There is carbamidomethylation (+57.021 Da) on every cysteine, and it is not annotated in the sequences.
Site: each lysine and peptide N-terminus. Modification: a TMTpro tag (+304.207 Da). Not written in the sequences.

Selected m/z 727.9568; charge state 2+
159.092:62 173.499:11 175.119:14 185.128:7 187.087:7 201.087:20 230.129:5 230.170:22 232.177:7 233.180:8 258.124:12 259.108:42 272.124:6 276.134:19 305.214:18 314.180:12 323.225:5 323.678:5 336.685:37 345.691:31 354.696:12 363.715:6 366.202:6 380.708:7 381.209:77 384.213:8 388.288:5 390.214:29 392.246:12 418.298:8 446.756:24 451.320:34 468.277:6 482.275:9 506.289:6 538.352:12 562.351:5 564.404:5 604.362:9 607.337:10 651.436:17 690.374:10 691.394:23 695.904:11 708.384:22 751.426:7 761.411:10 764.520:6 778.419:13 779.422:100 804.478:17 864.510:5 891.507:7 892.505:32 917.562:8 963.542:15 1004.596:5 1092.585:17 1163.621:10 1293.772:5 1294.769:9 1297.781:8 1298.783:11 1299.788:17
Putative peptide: LADSISLK
Confidence: fairly confident, 90%
Modified residues: only the fixed ones
Molecular formula: C53[13C]14H117N11[15N]4O19
Theoretical neutral mass: 1453.9001 Da
Cleavages seen: 6 of 7
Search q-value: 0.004
Neutral mass: 1453.899 Da
Stretches of unproven order: A2-D3
Peak annotations: 451.320 -> y1 +K, 564.404 -> y2 +L, 651.436 -> y3 +S, 764.520 -> y4 +I, 418.298 -> b1 +L, 604.362 -> b3 +AD, 691.394 -> b4 +S, 804.478 -> b5 +I, 891.507 -> b6 +S, 1004.596 -> b7 +L, 305.214 -> whole tag

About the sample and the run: Species of origin: Rattus norvegicus. Conditions of this sample: material: whole brain. Enzyme used for proteolysis: trypsin. Spectra were acquired by HCD fragmentation; the instrument was Orbitrap Fusion.